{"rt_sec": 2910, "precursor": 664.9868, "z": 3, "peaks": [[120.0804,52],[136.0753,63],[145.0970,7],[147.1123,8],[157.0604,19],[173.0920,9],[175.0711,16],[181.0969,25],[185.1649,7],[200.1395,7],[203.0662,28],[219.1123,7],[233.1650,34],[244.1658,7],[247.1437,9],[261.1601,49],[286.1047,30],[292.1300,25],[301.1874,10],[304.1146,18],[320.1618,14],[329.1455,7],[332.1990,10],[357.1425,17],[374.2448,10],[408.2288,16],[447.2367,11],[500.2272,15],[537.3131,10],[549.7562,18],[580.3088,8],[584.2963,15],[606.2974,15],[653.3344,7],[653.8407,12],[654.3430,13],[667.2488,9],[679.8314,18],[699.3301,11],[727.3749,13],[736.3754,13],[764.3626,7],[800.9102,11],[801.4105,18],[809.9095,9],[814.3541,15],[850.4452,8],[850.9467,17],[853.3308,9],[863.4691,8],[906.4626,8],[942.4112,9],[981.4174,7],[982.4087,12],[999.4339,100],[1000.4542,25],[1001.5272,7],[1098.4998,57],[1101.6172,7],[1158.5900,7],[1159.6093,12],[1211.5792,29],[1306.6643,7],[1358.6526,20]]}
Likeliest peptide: SDTAFLFLVGQDDHNWK (confidence 99%)
Chemical formula: C91H129N23O28
Theoretical neutral mass: 1991.9377 Da
Precursor mass error: +0.4 ppm
Intensity explained: 68%
Observed mass: 1991.939 Da
Residues whose order the peaks leave open: S1-D2, N15-W16
Ions assigned: 120.0804 = imm. F, 145.0970 = int TA-CO, 147.1123 = y1, 173.0920 = int TA, 175.0711 = a2, 203.0662 = b2, 219.1123 = int AF, 233.1650 = int FL-CO, 261.1601 = int FL, 286.1047 = b3-H2O, 304.1146 = b3, 320.1618 = int TAF, 332.1990 = int AFL, 357.1425 = b4-H2O, 374.2448 = int LFL, 408.2288 = int FLF, 447.2367 = y3, 500.2272 = y8²⁺, 549.7562 = y9²⁺, 584.2963 = y4, 606.2974 = y10²⁺, 679.8314 = y11²⁺, 699.3301 = y5, 727.3749 = y12-H2O²⁺, 736.3754 = y12²⁺, 764.3626 = b7-H2O, 800.9102 = y13-H2O²⁺, 801.4105 = y13-H2O²⁺ 13C, 809.9095 = y13²⁺, 814.3541 = y6, 942.4112 = y7, 981.4174 = y8-H2O, 982.4087 = y8-NH3, 999.4339 = y8, 1098.4998 = y9, 1211.5792 = y10, 1358.6526 = y11

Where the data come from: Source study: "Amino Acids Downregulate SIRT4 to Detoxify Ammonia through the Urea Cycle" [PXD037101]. Species sampled: Mus musculus. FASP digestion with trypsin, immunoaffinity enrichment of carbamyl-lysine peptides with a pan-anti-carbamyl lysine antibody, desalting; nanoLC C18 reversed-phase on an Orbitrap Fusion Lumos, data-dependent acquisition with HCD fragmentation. Recorded for this sample: material: liver; extract: carbamyl-lysine peptide immunoenrichment. Enzyme used for proteolysis: trypsin. Fragmentation by HCD; spectra measured on Orbitrap Fusion Lumos.